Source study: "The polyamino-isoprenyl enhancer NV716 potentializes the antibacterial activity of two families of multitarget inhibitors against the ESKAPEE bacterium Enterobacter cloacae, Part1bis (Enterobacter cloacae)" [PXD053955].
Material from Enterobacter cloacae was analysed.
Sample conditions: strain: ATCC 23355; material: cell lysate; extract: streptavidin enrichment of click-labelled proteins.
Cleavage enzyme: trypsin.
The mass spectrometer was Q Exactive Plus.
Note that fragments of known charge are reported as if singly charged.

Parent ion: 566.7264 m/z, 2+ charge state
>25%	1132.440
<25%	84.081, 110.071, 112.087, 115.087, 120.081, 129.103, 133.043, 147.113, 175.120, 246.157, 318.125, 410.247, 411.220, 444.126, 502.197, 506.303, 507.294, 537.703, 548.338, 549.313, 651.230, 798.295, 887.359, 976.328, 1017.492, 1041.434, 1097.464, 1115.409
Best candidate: RC[Carbamidomethyl]SC[Carbamidomethyl]SFC[Carbamidomethyl]R 0.90
Observed mass: 1131.438 Da
Fragment matches: 112.087 is imm R-NH3; 120.081 is imm F; 133.043 is imm C(cam); 175.120 is y_1; 318.125 is y_2-NH3; 651.230 is b_5; 798.295 is b_6; 976.328 is y_7; 1132.440 is parent